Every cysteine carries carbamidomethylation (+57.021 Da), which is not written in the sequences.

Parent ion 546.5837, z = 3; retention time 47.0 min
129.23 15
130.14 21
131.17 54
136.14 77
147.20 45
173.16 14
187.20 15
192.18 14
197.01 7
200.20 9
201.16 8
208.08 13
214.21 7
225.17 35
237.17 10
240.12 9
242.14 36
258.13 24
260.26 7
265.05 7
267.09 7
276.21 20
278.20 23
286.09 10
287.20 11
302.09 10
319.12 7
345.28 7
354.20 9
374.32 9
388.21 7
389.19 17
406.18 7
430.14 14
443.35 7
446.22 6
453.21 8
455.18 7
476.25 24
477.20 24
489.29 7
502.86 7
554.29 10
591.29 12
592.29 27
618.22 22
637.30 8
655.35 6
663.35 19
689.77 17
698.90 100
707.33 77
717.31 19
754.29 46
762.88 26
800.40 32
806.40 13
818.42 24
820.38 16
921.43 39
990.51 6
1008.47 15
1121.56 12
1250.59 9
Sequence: YTSHEVTIDDAQMK - 0.99
Mods: none
Cleavages seen: 11 of 13
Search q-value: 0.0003
Protein match: EF-hand domain-containing protein (AB1Y20_013672, A0AB34IHZ3)
Protein positions: 197-210
Species: Prymnesium parvum
Order taken from the database: Y1-T2, S3-H4
Peak labels: 130.14 [y1-NH3], 136.14 [immonium Y], 147.20 [y1], 237.17 [a2], 260.26 [y2-H2O], 265.05 [b2], 278.20 [y2], 354.20 [y6^2+], 388.21 [y3-H2O], 389.19 [y3-NH3], 406.18 [y3], 477.20 [y4], 489.29 [b4], 592.29 [y5], 618.22 [b5], 707.33 [y6], 717.31 [b6], 800.40 [b7-H2O], 818.42 [b7], 820.38 [y7], 921.43 [y8]

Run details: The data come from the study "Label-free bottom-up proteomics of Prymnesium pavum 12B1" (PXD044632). Taxon: Prymnesium parvum. The sample: strain: 12B1; material: lyophilized cell pellet; extract: tryptic peptides (urea/SDS lysate). The peptides result from digestion with trypsin. MS/MS on Orbitrap Fusion, fragmentation by HCD. Expect fragment mass errors of up to 0.5 m/z.